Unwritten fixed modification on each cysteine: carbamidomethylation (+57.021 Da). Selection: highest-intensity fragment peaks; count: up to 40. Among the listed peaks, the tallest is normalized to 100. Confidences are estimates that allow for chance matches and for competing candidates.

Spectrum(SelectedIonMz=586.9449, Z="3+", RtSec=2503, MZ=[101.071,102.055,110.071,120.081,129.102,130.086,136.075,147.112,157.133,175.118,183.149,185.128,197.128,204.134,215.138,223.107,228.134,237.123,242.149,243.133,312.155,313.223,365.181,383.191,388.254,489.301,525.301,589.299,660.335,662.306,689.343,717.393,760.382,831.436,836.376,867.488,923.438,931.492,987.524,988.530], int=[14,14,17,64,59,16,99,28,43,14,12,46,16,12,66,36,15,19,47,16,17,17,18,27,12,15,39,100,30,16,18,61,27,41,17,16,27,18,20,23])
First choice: DKSSGDVFYAGDEAIGK, probability 90%
Elemental formula: C76H115N19O29; Error: +1.2 ppm; Share of listed intensity explained: 34%; Order not shown by the fragments: D1-F8, G11-E13, A14-I15
Peaks accounted for: 147.112 -> y1 | 204.134 -> y2 | 388.254 -> y4 | 689.343 -> y7 | 760.382 -> y8 | 923.438 -> y9 | 836.376 -> b8 | 129.102 -> y1-H2O | 130.086 -> y1-NH3 | 662.306 -> y13-H2O++ | 102.055 -> imm. E | 120.081 -> imm. F | 136.075 -> imm. Y
Looks chimeric with: LAGVNPMTLQK, charge 2, m/z 586.33; its peaks: 185.128 -> b2 | 242.149 -> b3 | 489.301 -> y4 | 717.393 -> y6 | 831.436 -> y7 | 987.524 -> y9

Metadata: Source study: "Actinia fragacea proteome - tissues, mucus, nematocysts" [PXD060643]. Sample origin: Actinia fragacea. Experimental condition: material: nematocysts; extract: SDT buffer protein extract, trypsin digest. Digest: trypsin. Data acquired on Q Exactive HF.